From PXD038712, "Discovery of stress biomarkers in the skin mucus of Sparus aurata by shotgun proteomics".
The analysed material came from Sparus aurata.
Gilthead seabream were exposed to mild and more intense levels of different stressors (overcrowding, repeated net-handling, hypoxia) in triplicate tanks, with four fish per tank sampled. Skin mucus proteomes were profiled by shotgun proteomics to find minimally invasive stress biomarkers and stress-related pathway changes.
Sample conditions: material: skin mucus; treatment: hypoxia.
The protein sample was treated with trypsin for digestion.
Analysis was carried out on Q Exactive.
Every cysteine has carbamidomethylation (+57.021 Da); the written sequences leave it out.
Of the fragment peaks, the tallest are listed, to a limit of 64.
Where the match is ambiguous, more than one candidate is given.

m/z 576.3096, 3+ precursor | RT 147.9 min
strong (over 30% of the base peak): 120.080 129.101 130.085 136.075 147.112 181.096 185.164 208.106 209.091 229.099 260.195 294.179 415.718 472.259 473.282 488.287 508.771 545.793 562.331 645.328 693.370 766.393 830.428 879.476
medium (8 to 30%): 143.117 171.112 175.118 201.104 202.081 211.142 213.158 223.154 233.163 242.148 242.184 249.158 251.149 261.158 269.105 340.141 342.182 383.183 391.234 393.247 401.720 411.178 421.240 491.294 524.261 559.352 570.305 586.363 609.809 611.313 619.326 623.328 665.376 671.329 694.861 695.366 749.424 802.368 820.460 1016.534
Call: QPLVAAMHIFMPMLK (99%)
Mods: none
Theoretical neutral mass: 1725.9132 Da
Intensity explained: 78%
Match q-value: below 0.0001
From protein: Importin 7 (IPO7, A0A671WA35)
Protein positions: 168-182
Organism: Sparus aurata
Order not fixed by the main ion series: Q1-L3, A6-M7
Peak identities: 120.08 Imm-F; 129.10 y1-H2O; 130.09 y1-NH3; 143.12 int VA-CO; 147.11 y1; 171.11 int VA; 185.16 int LV-CO; 201.10 int MP-CO; 208.11 b2-H2O; 209.09 b2-NH3; 211.14 int PL; 213.16 int LV; 223.15 int HI-CO; 229.10 int MP; 233.16 int IF-CO; 242.15 int VAA; 242.18 y2-H2O; 251.15 int HI; 260.20 y2; 261.16 int IF; 269.11 int MH; 340.14 int AMH; 342.18 int PML; 391.23 y3; 411.18 int AAMH; 415.72 b8-H2O++; 421.24 b4-NH3; 472.26 b9-H2O++; 488.29 y4; 491.29 b5-H2O; 508.77 y8++; 545.79 b10-H2O++; 562.33 b6-H2O; 570.31 parent-H2O+++; 609.81 y10++; 611.31 b11-H2O++; 619.33 y5; 645.33 y11++; 693.37 b7-H2O; 694.86 y12++; 695.37 y12++ isotope; 766.39 y6; 830.43 b8-H2O; 879.48 y7; 1016.53 y8